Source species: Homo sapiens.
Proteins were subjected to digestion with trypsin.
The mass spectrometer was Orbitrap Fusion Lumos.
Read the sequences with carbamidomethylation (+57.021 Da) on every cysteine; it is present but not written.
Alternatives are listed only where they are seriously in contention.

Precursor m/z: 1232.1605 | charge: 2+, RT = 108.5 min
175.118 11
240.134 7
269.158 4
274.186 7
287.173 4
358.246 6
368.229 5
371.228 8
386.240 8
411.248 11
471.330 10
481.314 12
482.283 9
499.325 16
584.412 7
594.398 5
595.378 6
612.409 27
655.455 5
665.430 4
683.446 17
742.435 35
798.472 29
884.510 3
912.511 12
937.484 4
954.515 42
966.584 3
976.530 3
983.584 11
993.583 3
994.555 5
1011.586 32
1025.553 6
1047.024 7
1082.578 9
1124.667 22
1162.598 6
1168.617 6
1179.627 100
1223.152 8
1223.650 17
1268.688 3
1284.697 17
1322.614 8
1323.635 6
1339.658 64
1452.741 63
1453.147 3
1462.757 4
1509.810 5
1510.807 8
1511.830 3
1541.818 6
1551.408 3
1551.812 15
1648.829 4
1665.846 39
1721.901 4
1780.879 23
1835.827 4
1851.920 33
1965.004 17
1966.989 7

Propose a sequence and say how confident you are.
  KGTVLLADNVICPGAPDFLAHVR, 0.99

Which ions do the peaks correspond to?
y11 = 1179.627, y12 = 1339.658, y13 = 1452.741, y8 = 954.515, y15 = 1665.846, y6 = 742.435, y17 = 1851.920, b10 = 1011.586, b8 = 798.472, b6 = 612.409, y16 = 1780.879, b11 = 1124.667, y18 = 1965.004, b12 = 1284.697, b7 = 683.446, precursor-NH3++ = 1223.650, b5 = 499.325, y14 = 1551.812, b9 = 912.511, b5-H2O = 481.314, y3 = 411.248, y1 = 175.118, a10 = 983.584, a5 = 471.330, y10 = 1082.578, y4 = 482.283, b4 = 386.240, b15 isotope = 1510.807, int(GTVL) = 371.228, precursor-H2O++ = 1223.152, a6 = 584.412, y2 = 274.186, y9 = 1025.553, y11-NH3 = 1162.598, a4 = 358.246, b15 = 1509.810, b10-NH3 = 994.555, b6-H2O = 594.398, a7 = 655.455, b4-H2O = 368.229, b17 = 1721.901, b3-H2O = 269.158, y8-NH3 = 937.484, b7-H2O = 665.430, b3 = 287.173, y15-NH3 = 1648.829

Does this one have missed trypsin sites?
1, namely after K1.

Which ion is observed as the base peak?
m/z 1179.627 is labelled y11, which refers to the last 11 residues (PGAPDFLAHVR), charge 1+.